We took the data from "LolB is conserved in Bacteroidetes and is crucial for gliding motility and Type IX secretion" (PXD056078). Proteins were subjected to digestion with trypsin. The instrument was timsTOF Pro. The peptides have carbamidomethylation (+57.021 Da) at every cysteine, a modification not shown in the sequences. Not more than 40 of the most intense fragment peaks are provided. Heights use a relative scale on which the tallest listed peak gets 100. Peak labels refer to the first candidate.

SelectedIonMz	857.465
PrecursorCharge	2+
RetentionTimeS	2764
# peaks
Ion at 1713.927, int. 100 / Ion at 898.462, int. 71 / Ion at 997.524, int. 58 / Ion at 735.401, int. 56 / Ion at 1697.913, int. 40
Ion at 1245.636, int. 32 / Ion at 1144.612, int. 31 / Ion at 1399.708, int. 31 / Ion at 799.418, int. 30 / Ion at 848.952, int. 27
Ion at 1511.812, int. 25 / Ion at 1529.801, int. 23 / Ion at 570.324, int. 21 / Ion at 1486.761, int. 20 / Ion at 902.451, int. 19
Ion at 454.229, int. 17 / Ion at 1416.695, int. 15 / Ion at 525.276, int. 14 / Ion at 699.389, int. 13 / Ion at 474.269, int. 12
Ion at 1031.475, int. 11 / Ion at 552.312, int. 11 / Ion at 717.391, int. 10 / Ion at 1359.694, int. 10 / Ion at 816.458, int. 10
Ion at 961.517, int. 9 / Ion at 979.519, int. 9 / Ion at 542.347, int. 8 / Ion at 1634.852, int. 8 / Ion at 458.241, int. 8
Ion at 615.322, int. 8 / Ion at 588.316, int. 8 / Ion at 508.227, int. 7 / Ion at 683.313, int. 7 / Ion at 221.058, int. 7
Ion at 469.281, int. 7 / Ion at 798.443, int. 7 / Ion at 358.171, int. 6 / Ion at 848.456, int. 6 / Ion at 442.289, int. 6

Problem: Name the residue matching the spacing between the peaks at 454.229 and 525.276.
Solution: The separation is 71.047, consistent with alanine (A) at residue mass 71.037.

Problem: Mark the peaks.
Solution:
454.229: y4
469.281: b5
525.276: y5
552.312: b6-H2O
570.324: b6
699.389: b7-H2O
717.391: b7
735.401: y7
798.443: b8-H2O
816.458: b8
848.456: parent-H2O^2
848.952: parent-NH3^2
898.462: y8
961.517: b9-H2O
979.519: b9
997.524: y9
1144.612: y10
1245.636: y11
1359.694: y12
1399.708: y13-NH3
1416.695: y13
1511.812: y14-H2O
1529.801: y14
1713.927: parent

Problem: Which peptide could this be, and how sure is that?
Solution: AIIGNTFVYPIAGYSK
How sure: 99%
Alternatives: none in contention

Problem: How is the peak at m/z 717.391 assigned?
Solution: The annotation at m/z 717.391 is b7, which stands for the first 7 residues (AIIGNTF), charge 1+.